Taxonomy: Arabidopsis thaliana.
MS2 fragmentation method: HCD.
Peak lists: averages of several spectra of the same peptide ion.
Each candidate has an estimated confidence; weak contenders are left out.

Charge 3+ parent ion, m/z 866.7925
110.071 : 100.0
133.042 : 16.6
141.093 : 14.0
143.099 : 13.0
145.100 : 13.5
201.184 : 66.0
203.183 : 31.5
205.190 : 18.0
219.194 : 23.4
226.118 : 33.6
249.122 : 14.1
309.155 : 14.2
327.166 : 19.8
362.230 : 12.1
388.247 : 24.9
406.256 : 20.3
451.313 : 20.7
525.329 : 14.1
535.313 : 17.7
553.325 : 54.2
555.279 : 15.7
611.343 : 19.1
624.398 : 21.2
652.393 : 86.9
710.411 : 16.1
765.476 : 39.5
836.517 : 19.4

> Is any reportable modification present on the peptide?
Yes, this peptide carries an iTRAQ 8-plex tag on the N-terminus, carbamidomethylation on C8, carbamidomethylation on C16 and an iTRAQ 8-plex tag on K17.

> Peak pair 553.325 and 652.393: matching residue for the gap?
Peak-to-peak difference 99.068; matches valine (V), residue mass 99.068.

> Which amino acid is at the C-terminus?
Lysine, K.

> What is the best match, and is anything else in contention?
[iTRAQ8plex]-TFVIASNC[Carbamidomethyl]HPQTIDVC[Carbamidomethyl]K[iTRAQ8plex], 99%

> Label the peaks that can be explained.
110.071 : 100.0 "immonium H"
133.042 : 16.6 "immonium C(cam)"
141.093 : 14.0 "unknown"
143.099 : 13.0 "unknown"
145.100 : 13.5 "unknown"
201.184 : 66.0 "unknown"
203.183 : 31.5 "unknown"
205.190 : 18.0 "unknown"
219.194 : 23.4 "unknown"
226.118 : 33.6 "PQ internal"
249.122 : 14.1 "unknown"
309.155 : 14.2 "PQT-18 internal"
327.166 : 19.8 "PQT internal"
362.230 : 12.1 "unknown"
388.247 : 24.9 "unknown"
406.256 : 20.3 "b1"
451.313 : 20.7 "y1"
525.329 : 14.1 "a2"
535.313 : 17.7 "b2-18"
553.325 : 54.2 "b2"
555.279 : 15.7 "PQTID internal"
611.343 : 19.1 "y2"
624.398 : 21.2 "a3"
652.393 : 86.9 "b3"
710.411 : 16.1 "y3"
765.476 : 39.5 "b4"
836.517 : 19.4 "b5"

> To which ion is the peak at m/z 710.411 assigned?
You are looking at y3 at m/z 710.411, which corresponds to the last 3 residues (VCK), charge 1+.

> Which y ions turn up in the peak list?
y1, y2 and y3.

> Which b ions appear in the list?
b1, b2, b3, b4 and b5.